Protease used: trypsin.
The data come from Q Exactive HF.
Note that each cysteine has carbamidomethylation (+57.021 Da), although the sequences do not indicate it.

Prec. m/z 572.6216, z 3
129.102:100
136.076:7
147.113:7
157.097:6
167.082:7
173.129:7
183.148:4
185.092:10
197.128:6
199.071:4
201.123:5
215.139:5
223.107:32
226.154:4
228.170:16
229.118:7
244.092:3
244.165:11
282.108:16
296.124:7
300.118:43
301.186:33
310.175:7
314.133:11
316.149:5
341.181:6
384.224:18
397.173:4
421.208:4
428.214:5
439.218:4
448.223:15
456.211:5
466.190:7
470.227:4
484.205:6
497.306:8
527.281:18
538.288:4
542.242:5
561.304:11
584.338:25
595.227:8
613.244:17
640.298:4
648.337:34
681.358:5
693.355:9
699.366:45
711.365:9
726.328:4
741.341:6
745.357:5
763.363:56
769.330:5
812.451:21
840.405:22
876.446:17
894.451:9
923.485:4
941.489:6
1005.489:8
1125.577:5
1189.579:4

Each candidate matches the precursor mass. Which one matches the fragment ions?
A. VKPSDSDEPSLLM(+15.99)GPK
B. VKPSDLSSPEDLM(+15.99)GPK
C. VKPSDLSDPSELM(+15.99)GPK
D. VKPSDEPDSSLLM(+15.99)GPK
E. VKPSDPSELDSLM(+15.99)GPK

E
Matching b and y ions: 8 for A, 8 for B, 8 for C, 8 for D and 14 for E.

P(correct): 99%
What each peak is:
y1+	147.113
y2+	244.165
y3+	301.186
y4+	448.223
y5+	561.304
y6+	648.337
y7+	763.363
y8+	876.446
y9+	1005.489
y11+	1189.579
b2+	228.170
b5+	527.281
b7+	711.365
b8+	840.405
y1-H2O+	129.102
y2-H2O+	226.154
y4-CH4SO+	384.224
y5-CH4SO+	497.306
y6-CH4SO+	584.338
y7-CH4SO+	699.366
y7-H2O+	745.357
y8-CH4SO+	812.451
y9-CH4SO+	941.489
y11-CH4SO+	1125.577
b7-H2O+	693.355
internal PSD-H2O	282.108
internal PSE-H2O	296.124
internal PSD	300.118
internal PSE	314.133
internal LDS	316.149
internal PSDP	397.173
internal KPSD	428.214
internal PSDPS	484.205
internal PSELD	542.242
internal PSDPSE	613.244